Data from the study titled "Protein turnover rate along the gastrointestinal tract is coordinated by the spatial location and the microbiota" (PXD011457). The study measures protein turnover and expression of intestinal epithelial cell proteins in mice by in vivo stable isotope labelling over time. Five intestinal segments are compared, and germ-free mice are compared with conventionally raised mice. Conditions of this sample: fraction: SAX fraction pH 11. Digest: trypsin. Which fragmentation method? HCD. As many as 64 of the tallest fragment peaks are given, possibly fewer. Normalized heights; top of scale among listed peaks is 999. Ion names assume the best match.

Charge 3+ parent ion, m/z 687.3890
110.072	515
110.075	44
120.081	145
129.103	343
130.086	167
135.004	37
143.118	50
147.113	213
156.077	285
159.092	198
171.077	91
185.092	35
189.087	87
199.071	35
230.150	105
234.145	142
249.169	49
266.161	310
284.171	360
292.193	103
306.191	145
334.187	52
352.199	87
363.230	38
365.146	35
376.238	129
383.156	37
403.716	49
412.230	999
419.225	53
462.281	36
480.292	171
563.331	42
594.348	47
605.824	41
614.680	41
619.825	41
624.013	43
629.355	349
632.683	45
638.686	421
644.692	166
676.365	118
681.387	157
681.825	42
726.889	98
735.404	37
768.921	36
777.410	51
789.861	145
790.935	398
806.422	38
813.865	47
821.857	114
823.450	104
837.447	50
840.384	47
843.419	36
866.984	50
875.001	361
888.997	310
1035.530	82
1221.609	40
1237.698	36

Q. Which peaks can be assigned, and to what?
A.
  147.113 y(1) +K
  284.171 y(2) +H
  480.292 y(4) +PV
  1237.698 y(10)
  249.169 b(4)++
  306.191 b(5)++ +N
  823.450 b(7) +PD
  412.230 b(7)++
  619.825 b(10)++ +TQW
  676.365 b(11)++ +I
  726.889 b(12)++ +T
  790.935 b(13)++ +K
  888.997 b(15)++ +PV
  129.103 y(1)-H2O
  130.086 y(1)-NH3
  266.161 y(2)-H2O
  462.281 y(4)-H2O
  594.348 b(5)-NH3
  806.422 b(7)-NH3
  403.716 b(7)-NH3++
  1035.530 b(9)-NH3
  1221.609 b(10)-NH3
  681.387 precursor-H2O+++
  230.150 TK internal
  334.187 PVH internal
  110.072 H immonium
  159.092 W immonium

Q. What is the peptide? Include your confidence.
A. AIRRNPDTQWITKPVHK
Probability: 99%

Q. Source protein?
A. Large ribosomal subunit protein eL15 (Rpl15, Q9CZM2), residues 141 to 157.